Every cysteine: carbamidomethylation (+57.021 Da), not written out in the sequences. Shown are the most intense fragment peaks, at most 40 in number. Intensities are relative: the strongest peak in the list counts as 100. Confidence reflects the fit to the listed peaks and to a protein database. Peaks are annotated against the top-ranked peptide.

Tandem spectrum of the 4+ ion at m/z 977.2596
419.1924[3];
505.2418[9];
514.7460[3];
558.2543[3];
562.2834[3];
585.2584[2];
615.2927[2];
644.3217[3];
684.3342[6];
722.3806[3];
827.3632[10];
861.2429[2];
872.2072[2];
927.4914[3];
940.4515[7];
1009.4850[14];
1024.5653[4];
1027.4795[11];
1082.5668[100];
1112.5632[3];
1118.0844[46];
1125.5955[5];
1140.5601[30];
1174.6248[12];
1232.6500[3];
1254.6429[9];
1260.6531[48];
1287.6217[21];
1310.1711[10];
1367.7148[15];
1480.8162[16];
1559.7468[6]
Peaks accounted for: FVGD internal (419.19), b(10)-H2O++ (505.24), b(5)+ (558.25), b(11)-NH3++ (562.28), b(6)+ (615.29), b(12)++ (644.32), b(8)+ (827.36), b(9)+ (940.45), b(10)-H2O+ (1009.49), y(9)+ (1024.57), b(10)+ (1027.48), y(20)++ (1082.57), a(11)+ (1112.56), y(21)++ (1118.08), y(10)+ (1125.60), b(11)+ (1140.56), y(22)++ (1174.62), y(11)+ (1254.64), y(24)++ (1260.65), b(12)+ (1287.62), y(25)++ (1310.17), y(12)+ (1367.71), y(13)+ (1480.82)
Best hit: RASENGPDLSIFVGDLAPDVSDAVLLETFAGRYPSVK (fairly confident)
Modified residues: none
Chemical formula: C174H273N45O57
Error: +6.3 ppm
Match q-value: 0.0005
Measured neutral mass: 3905.009 Da
Stretches of unproven order: R1-N5, P7-D8, G14-D15, P18-V24, F29-K37

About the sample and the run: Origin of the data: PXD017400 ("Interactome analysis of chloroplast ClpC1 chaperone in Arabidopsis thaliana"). The origin of the sample is Arabidopsis thaliana. Sample conditions: material: rosette leaf, StrepTactin affinity eluate. Digestion was done with trypsin. The measurements were made on Q Exactive.